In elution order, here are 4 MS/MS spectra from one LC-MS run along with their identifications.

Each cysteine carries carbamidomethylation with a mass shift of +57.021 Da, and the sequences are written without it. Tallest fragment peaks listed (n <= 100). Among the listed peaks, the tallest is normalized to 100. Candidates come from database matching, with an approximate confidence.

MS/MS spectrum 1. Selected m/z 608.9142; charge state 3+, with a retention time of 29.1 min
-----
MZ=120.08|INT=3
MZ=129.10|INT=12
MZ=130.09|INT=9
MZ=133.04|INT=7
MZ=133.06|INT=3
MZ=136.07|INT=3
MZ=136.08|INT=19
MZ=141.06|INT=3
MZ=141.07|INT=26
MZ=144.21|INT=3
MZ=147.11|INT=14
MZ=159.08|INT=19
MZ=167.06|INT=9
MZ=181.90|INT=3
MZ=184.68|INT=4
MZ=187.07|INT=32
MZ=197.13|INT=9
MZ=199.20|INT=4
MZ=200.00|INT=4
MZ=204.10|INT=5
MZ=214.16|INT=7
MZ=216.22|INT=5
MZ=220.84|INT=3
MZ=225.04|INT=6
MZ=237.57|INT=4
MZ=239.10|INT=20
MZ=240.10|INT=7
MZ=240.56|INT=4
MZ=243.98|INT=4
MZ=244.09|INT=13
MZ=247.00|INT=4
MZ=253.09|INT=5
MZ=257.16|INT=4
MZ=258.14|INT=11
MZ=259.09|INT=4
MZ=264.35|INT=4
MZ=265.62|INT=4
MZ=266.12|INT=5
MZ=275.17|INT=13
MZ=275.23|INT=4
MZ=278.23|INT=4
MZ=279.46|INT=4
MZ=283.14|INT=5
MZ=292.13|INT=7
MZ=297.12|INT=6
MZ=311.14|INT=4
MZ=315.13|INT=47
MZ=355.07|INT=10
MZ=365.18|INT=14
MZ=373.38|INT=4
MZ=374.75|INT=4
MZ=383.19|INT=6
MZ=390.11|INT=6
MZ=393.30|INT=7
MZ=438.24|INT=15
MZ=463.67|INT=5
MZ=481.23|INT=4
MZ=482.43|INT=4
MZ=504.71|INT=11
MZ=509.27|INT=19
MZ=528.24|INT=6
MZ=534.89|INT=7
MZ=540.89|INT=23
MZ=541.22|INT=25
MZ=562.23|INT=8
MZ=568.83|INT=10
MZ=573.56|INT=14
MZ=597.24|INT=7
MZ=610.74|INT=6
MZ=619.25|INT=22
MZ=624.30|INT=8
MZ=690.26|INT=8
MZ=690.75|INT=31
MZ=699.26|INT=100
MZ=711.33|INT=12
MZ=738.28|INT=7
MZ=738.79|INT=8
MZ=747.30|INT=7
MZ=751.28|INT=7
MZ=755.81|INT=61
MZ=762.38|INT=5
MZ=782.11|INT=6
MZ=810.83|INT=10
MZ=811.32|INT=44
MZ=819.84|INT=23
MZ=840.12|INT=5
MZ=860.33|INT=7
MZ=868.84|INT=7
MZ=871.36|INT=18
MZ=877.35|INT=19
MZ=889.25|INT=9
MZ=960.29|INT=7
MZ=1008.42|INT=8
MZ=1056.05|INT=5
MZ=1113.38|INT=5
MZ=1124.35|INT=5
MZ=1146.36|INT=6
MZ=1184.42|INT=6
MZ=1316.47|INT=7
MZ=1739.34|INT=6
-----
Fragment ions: 147.11 y1 | 275.17 y2 | 438.24 y3 | 509.27 y4 | 624.30 y5 | 711.33 y6 | 871.36 y7 | 1008.42 y8 | 504.71 y8++ | 562.23 y9++ | 619.25 y10++ | 699.26 y11++ | 755.81 y12++ | 819.84 y13++ | 877.35 y14++ | 187.07 b2 | 315.13 b3 | 1316.47 b11 | 129.10 y1-H2O | 130.09 y1-NH3 | 257.16 y2-H2O | 258.14 y2-NH3 | 610.74 y10-NH3++ | 690.26 y11-H2O++ | 690.75 y11-NH3++ | 747.30 y12-NH3++ | 810.83 y13-H2O++ | 811.32 y13-NH3++ | 868.84 y14-NH3++ | 297.12 b3-H2O | 1184.42 b10-NH3 | 159.08 a2 | 244.09 int DQ | 253.09 int DH | 292.13 int YQ | 390.11 int CND | 133.04 immonium C(cam) | 136.08 immonium Y
Call: ADQICNDHCSN[Deamidated]AYQK - 99%
PTMs: deamidation on N11
Bonds covered: 14 of 14

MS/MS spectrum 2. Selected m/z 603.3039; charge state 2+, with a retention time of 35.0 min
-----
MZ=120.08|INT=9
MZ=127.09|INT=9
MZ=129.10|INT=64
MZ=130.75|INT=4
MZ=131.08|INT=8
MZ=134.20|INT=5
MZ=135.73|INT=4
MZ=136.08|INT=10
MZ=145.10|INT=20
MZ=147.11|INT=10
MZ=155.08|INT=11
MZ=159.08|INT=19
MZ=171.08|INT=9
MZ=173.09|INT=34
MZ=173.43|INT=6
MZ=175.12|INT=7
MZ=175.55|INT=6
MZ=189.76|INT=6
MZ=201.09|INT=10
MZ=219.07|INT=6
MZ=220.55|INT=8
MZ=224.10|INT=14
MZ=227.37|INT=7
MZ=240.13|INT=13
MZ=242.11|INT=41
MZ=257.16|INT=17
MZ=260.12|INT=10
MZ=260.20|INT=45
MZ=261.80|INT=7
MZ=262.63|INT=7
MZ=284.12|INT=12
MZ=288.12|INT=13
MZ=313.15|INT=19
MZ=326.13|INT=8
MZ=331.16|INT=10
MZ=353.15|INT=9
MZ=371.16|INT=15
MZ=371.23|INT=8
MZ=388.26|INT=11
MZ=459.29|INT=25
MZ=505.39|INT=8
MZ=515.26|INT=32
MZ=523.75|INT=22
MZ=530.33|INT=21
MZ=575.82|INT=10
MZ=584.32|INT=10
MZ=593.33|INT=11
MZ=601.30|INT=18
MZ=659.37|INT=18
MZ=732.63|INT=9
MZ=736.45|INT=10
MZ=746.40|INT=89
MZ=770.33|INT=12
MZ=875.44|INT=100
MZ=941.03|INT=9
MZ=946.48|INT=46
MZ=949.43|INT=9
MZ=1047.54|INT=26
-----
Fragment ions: 260.20 y2 | 388.26 y3 | 459.29 y4 | 530.33 y5 | 659.37 y6 | 746.40 y7 | 875.44 y8 | 946.48 y9 | 1047.54 y10 | 159.08 b2 | 260.12 b3 | 331.16 b4 | 371.23 y3-NH3 | 515.26 y10-H2O++ | 242.11 b3-H2O | 313.15 b4-H2O | 131.08 a2 | 145.10 int TA-CO | 155.08 int TA-H2O | 173.09 int TA | 201.09 int AE | 257.16 int QK | 288.12 int AES
Call: ASTAESEAAQKL - 99%
PTMs: none
Bonds covered: 9 of 11

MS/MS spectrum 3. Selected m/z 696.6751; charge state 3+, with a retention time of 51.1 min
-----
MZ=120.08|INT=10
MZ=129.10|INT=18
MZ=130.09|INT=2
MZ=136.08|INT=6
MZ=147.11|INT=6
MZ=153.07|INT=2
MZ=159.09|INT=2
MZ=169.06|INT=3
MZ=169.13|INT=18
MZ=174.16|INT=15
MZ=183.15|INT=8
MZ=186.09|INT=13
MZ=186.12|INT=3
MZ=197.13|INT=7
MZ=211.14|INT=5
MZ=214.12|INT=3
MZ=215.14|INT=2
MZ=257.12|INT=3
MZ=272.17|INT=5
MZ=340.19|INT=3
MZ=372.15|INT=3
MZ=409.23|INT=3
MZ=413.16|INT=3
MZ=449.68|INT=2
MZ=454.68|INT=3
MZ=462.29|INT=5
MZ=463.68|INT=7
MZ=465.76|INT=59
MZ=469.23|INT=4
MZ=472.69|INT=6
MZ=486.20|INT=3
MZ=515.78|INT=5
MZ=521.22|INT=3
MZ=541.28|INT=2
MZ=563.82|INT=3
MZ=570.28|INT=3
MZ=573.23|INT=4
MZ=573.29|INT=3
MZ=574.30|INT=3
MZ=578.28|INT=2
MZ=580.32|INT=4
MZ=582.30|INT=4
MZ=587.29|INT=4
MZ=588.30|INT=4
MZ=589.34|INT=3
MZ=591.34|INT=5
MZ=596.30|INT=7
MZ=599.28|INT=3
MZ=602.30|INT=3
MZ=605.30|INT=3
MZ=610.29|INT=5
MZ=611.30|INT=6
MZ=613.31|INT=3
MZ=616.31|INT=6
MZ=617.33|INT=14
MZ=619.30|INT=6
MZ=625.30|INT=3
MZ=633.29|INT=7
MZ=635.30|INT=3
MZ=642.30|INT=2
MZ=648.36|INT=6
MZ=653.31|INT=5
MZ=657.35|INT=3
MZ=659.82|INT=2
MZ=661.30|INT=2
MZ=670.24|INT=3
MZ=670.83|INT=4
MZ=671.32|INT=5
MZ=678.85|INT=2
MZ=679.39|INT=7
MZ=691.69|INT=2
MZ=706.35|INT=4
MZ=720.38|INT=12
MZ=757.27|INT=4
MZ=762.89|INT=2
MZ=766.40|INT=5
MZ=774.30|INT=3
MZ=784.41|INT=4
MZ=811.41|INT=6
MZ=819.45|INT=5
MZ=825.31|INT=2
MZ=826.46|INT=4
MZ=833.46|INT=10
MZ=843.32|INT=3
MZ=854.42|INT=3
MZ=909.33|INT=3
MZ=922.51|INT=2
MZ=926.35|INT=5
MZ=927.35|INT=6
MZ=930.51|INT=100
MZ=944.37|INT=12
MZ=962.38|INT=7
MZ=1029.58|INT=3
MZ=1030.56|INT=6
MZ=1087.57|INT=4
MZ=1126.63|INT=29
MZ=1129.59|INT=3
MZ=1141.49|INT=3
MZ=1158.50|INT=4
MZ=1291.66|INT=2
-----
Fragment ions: 147.11 y1 | 462.29 y4 | 591.34 y5 | 720.38 y6 | 833.46 y7 | 930.51 y8 | 465.76 y8++ | 1029.58 y9 | 1126.63 y10 | 563.82 y10++ | 611.30 y18+++ | 186.09 b2 | 257.12 b3 | 372.15 b4 | 486.20 b5 | 573.23 b6 | 774.30 b9 | 962.38 b11 | 1158.50 b13 | 129.10 y1-H2O | 130.09 y1-NH3 | 169.06 b2-NH3 | 670.24 b8-NH3 | 757.27 b9-NH3 | 843.32 b10-H2O | 944.37 b11-H2O | 169.13 int PV-CO | 183.15 int PL-CO | 197.13 int PV | 211.14 int PL | 215.14 int TI | 340.19 int PLE | 469.23 int PLEE | 570.28 int PLEET | 671.32 int PLEETT
Call: ANADNSGGSSTPVPLEETTIK - 99%
PTMs: none
Bonds covered: 14 of 20

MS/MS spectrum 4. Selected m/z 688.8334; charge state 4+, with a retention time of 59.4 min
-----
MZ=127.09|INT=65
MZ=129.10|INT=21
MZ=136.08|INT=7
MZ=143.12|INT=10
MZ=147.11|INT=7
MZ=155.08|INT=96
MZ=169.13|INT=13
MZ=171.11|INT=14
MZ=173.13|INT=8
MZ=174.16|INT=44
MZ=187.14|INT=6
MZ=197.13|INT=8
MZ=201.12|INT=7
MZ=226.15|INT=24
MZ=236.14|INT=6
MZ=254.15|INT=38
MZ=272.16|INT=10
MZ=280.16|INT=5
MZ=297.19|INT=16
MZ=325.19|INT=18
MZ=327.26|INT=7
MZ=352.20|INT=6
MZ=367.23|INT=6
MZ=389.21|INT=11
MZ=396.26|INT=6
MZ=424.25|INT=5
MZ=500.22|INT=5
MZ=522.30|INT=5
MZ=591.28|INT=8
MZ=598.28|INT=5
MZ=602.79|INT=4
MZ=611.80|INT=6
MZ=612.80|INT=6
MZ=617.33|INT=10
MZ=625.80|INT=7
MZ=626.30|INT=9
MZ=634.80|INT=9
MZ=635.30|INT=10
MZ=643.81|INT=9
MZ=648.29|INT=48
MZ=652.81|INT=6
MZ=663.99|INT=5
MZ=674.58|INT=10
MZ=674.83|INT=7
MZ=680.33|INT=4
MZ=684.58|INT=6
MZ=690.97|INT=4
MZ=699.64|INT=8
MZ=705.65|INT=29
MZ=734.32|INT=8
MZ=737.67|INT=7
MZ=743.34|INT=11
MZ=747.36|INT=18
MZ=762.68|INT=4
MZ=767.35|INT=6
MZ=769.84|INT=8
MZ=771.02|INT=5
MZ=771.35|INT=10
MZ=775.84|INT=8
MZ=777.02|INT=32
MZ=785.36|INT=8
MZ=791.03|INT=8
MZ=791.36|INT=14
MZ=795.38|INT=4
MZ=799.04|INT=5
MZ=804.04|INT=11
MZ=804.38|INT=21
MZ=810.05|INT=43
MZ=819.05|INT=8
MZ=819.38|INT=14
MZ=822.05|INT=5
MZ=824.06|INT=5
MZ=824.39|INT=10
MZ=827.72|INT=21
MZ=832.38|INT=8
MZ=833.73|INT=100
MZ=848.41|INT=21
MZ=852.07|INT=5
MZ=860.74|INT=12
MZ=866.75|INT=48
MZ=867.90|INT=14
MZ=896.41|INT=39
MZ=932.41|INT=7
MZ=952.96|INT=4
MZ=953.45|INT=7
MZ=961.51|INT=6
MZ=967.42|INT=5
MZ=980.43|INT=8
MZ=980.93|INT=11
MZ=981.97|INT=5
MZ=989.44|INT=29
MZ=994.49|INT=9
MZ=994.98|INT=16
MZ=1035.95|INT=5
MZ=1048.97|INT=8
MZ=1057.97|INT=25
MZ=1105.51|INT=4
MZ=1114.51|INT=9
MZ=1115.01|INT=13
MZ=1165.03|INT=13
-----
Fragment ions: 147.11 y1 | 389.21 y3 | 591.28 y5 | 648.29 y6 | 747.36 y7 | 848.41 y8 | 775.84 y14++ | 832.38 y15++ | 867.90 y16++ | 932.41 y17++ | 989.44 y18++ | 1057.97 y19++ | 705.65 y19+++ | 1114.51 y20++ | 743.34 y20+++ | 1165.03 y21++ | 777.02 y21+++ | 810.05 y22+++ | 833.73 y23+++ | 866.75 y24+++ | 674.58 y25++++ | 155.08 b2 | 254.15 b3 | 325.19 b4 | 424.25 b5 | 896.41 b17++ | 952.96 b18++ | 129.10 y1-H2O | 980.43 y18-H2O++ | 980.93 y18-NH3++ | 1048.97 y19-H2O++ | 1105.51 y20-H2O++ | 236.14 b3-H2O | 127.09 a2 | 226.15 a3 | 297.19 a4 | 396.26 a5 | 684.58 precursor-NH3++++ | 143.12 int VA-CO | 169.13 int PV-CO | 171.11 int VA | 173.13 int VT-CO | 197.13 int PV | 201.12 int VT | 272.16 int AVT | 352.20 int TLH | 367.23 int PVAV | 136.08 immonium Y | 674.83 y25++++ iso1 | 953.45 b18++ iso1 | 1115.01 y20++ iso1
Call: GPVAVTLHNEAITYTADITVGSDNQK and a calcium ion in place of two protons (+37.947 Da), position not fixed by the fragments - 90%

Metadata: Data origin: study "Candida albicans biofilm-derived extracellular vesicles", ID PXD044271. Species: Candida albicans. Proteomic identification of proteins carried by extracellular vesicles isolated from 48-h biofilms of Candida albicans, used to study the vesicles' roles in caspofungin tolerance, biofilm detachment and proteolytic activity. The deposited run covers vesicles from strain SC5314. Experimental condition: strain: SC5314; material: biofilm-derived extracellular vesicles; medium: RPMI 1640 with HEPES; time: 48 h biofilm growth. Cleavage enzyme: trypsin. Analysis was carried out on Q Exactive HF.